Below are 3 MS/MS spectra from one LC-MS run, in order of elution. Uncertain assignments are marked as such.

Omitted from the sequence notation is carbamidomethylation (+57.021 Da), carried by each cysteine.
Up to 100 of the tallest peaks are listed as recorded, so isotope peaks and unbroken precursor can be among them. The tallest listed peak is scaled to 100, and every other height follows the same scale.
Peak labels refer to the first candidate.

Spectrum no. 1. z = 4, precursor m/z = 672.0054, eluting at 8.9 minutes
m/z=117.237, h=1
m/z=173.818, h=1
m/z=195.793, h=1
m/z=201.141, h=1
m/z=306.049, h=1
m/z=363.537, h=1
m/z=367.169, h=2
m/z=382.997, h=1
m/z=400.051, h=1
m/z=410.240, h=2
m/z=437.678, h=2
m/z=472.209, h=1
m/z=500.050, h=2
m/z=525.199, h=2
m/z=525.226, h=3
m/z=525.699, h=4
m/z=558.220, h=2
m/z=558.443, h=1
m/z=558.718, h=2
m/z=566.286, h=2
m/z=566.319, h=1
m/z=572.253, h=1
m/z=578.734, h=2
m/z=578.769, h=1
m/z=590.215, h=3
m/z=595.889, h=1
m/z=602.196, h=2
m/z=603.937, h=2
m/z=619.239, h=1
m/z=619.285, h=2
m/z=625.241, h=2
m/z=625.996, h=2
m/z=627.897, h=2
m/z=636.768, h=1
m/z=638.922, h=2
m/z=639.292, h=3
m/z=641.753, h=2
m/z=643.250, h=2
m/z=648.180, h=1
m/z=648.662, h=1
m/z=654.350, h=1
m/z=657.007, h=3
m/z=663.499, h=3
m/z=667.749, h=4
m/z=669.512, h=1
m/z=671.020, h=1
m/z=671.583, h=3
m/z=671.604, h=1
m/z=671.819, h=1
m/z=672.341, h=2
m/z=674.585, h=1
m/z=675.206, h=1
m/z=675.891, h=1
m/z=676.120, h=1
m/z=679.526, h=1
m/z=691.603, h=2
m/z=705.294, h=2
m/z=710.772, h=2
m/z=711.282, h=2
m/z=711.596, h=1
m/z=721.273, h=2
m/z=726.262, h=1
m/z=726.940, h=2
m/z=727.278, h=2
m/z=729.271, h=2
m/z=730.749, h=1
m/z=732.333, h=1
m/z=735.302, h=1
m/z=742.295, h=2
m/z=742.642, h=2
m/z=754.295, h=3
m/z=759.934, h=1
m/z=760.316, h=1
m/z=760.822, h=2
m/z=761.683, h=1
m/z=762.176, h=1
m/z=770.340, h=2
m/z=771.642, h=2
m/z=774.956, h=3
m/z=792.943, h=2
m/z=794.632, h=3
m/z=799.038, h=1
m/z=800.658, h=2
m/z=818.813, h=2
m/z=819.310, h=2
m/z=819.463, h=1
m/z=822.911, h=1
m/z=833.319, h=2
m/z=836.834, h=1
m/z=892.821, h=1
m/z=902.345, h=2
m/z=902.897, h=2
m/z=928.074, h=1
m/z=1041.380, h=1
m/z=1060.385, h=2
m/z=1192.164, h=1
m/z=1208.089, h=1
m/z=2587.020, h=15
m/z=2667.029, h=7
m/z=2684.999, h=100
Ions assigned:
| m/z | ion |
|---|---|
| 732.33 | y5 |
| 710.77 | y10^2 |
| 754.30 | y11^2 +S |
| 818.81 | y12^2 +E |
| 729.27 | y17^3 |
| 774.96 | y18^3 +H |
| 902.35 | b9 |
| 525.20 | b10^2 +M[Oxidation] |
| 558.22 | y4-H2O |
| 705.29 | y11-H3PO4^2 |
| 667.75 | prec-NH3^4 |
| 2685.00 | prec |
| 819.31 | y12^2+i |
Peptide: STSSHGTDEM[Oxidation]ESSSY[Phospho]RDRS[Phospho]PHR, probability 30%; or STSSHGTDEM[Oxidation]ESS[Phospho]SYRDRS[Phospho]PHR, probability 30%; or STSSHGTDEM[Oxidation]ESSS[Phospho]YRDRS[Phospho]PHR, probability 10%; or STSSHGTDEM[Oxidation]ES[Phospho]SSYRDRS[Phospho]PHR, probability 5%; or another sequence or form, probability 25%
Positional isomers that this scan does not fully resolve.

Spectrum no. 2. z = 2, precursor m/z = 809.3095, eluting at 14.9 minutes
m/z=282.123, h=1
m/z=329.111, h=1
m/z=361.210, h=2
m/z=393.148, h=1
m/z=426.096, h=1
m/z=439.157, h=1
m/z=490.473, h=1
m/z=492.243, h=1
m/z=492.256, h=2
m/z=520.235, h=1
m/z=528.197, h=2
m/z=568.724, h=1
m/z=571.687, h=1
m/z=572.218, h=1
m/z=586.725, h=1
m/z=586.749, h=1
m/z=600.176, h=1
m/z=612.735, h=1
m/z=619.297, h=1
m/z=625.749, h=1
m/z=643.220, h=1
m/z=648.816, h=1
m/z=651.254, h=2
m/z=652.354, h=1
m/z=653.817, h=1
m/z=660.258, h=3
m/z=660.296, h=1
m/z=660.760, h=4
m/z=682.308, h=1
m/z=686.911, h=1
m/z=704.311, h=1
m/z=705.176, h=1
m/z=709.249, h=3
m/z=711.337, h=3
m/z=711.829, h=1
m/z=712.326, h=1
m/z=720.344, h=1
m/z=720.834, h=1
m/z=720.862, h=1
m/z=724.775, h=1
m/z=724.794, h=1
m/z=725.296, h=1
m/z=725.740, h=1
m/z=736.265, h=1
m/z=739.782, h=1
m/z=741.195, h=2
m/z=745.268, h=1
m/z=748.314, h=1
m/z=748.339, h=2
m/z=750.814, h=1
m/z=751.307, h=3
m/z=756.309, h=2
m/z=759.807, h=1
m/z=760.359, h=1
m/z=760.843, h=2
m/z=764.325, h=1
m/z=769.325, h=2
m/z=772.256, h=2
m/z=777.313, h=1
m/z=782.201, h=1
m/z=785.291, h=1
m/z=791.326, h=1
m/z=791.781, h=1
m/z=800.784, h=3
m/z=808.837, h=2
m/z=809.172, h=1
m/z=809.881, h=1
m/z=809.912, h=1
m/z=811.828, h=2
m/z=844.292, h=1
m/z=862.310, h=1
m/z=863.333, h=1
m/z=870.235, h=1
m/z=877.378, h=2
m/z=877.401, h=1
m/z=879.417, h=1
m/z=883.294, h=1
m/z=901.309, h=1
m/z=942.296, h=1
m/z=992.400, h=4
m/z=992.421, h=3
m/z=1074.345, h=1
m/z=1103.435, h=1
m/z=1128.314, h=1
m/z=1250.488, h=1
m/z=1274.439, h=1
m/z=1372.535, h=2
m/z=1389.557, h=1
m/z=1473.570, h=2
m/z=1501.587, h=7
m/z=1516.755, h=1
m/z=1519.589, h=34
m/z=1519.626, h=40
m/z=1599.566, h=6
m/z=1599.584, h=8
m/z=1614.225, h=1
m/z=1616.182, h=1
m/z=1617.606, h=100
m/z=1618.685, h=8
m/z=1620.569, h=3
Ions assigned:
| m/z | ion |
|---|---|
| 492.26 | y4 |
| 756.31 | y6 +PS[Phospho] |
| 862.31 | b8 |
| 764.33 | b8-H3PO4 |
| 844.29 | b8-H2O |
| 800.78 | prec-NH3^2 |
| 1617.61 | prec |
Peptide: S[Phospho]GSYSGRSPS[Phospho]PYGR, probability 15%; or SGSYSGRS[Phospho]PS[Phospho]PYGR, probability 15%; or SGS[Phospho]YSGRSPS[Phospho]PYGR, probability 15%; or SGSYS[Phospho]GRSPS[Phospho]PYGR, probability 10%; or another sequence or form, probability 45%
Positional isomers that this scan does not fully resolve.

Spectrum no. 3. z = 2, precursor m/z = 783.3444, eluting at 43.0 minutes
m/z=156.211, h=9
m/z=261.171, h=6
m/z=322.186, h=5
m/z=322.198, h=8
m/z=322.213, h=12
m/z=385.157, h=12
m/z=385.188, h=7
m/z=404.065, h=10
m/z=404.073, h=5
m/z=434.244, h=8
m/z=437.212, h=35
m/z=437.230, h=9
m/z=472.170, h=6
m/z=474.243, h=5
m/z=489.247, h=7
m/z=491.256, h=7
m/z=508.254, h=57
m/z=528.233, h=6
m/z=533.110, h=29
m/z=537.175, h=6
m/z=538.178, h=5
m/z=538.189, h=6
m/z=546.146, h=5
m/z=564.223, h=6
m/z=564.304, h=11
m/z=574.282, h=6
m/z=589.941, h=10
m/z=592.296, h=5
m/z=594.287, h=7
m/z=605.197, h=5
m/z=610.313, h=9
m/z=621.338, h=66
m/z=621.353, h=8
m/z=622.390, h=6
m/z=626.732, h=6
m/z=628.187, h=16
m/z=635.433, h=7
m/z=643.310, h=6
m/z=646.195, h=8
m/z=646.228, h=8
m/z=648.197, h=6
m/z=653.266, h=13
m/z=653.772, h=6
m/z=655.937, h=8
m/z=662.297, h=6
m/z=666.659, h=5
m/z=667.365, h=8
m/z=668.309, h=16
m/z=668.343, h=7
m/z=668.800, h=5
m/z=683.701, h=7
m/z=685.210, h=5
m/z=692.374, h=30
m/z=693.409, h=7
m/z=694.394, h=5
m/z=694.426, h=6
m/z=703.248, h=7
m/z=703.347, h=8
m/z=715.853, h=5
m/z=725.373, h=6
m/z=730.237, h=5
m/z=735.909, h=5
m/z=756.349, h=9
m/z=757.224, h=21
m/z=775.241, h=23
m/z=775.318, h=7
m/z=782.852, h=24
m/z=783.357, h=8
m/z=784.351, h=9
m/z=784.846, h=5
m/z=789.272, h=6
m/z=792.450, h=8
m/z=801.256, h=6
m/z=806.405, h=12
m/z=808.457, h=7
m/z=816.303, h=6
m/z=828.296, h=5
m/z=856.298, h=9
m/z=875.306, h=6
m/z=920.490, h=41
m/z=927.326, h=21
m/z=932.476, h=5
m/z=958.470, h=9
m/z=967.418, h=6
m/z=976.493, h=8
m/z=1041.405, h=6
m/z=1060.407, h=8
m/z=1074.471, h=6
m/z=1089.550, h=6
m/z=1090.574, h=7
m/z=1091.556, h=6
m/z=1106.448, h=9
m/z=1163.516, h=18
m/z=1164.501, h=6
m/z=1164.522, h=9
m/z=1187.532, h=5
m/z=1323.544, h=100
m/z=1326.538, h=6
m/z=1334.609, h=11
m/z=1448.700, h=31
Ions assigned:
| m/z | ion |
|---|---|
| 322.19 | y2 +FR |
| 437.21 | y3 +D |
| 508.25 | y4 +A |
| 621.34 | y5 +L |
| 692.37 | y6 +A |
| 920.49 | y8 +EV |
| 1163.52 | y9 +Y[Phospho] |
| 1323.54 | y10 +C |
| 646.20 | b4 |
| 775.24 | b5 +E |
| 653.27 | y10-H2O^2 |
| 385.16 | b3-H2O |
| 628.19 | b4-H2O |
| 757.22 | b5-H2O |
| 856.30 | b6-H2O |
| 927.33 | b7-H2O |
| 533.11 | internal CY[Phospho]E |
| 653.77 | y10-H2O^2+i |
| 1164.52 | y9+i |
Peptide: EICY[Phospho]EVALADFR, probability 99%
Taxon: Homo sapiens
Residues whose order the peaks leave open: E1-I2, F11-R12

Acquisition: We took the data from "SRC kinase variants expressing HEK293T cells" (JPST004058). The sample analysed here came from Homo sapiens. The sample was digested using trypsin.